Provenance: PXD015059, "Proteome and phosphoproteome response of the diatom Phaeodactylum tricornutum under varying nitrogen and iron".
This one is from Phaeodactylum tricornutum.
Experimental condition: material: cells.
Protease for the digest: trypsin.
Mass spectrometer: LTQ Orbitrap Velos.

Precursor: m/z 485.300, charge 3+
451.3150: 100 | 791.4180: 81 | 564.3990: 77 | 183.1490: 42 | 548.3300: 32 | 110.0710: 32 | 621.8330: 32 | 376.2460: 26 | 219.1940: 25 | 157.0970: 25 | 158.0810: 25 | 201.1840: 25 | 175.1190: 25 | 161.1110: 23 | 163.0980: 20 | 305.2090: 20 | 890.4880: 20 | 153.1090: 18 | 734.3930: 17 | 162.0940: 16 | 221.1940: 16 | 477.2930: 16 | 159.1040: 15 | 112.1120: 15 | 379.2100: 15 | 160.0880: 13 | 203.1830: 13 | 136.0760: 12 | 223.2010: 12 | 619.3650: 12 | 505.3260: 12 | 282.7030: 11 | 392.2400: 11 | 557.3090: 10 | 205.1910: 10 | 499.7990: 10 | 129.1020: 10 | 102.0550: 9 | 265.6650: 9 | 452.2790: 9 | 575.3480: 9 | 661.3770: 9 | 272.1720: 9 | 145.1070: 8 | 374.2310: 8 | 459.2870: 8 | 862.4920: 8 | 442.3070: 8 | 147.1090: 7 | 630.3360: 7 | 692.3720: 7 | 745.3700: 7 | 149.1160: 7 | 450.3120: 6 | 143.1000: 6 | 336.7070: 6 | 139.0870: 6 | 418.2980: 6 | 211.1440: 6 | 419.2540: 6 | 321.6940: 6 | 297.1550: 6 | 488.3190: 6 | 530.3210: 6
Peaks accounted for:
451.3150	y(1)
564.3990	y(2)
282.7030	y(2)^2+
376.2460	b(1)
477.2930	b(2)
548.3300	b(3)
619.3650	b(4)
734.3930	b(5)
791.4180	b(6)
890.4880	b(7)
459.2870	b(2)-H2O
530.3210	b(3)-H2O
862.4920	a(7)
305.2090	cleaved tag
Rank 1: [iTRAQ8plex]-ATAADGVLK[iTRAQ8plex]
Estimated confidence: near certain
PTMs: an iTRAQ 8-plex tag on the N-terminus and an iTRAQ 8-plex tag on K9
Elemental formula: C50[13C]14H112N16[15N]2O19
Monoisotopic mass: 1452.8762 Da
Explained intensity: 40%
Bond coverage: 8 of 8
Protein: T-complex protein 1 subunit gamma (PHATRDRAFT_21789, B7G4D0)
Residues: 194-202
Residues whose order the peaks leave open: none